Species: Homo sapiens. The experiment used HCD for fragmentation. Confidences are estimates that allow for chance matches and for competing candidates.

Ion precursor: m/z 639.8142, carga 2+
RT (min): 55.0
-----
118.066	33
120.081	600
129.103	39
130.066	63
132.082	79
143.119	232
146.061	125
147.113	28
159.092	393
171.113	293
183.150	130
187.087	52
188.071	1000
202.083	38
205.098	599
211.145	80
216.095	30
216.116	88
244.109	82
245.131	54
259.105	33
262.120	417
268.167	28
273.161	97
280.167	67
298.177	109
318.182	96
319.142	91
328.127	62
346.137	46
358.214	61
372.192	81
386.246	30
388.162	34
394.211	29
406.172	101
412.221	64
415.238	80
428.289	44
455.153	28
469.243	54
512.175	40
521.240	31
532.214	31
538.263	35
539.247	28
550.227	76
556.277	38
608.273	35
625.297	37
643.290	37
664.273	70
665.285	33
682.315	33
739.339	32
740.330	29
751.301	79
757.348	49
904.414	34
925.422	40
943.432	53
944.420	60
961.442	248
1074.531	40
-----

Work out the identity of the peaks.
- y1, 205.098
- y2, 262.120
- y3, 319.142
- y4, 406.172
- y6, 550.227
- y7, 664.273
- y8, 751.301
- y10, 961.442
- b2, 171.113
- b3, 318.182
- b4, 415.238
- b12, 1074.531
- y1-H2O, 187.087
- y2-H2O, 244.109
- y4-H2O, 388.162
- y6-H2O, 532.214
- y10-H2O, 943.432
- y10-NH3, 944.420
- a2, 143.119
- PL-CO internal, 183.150
- SN internal, 202.083
- PL internal, 211.145
- FP internal, 245.131
- SNG internal, 259.105
- PLS-H2O internal, 280.167
- PLS internal, 298.177
- SNGS internal, 346.137
- FPL internal, 358.214
- LSNG internal, 372.192
- PLSN internal, 412.221
- PLSNG internal, 469.243
- PLSNGS internal, 556.277
- imm F, 120.081
- imm W, 159.092

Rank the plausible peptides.
AVFPLSNGSSGGW
Reliability: 99%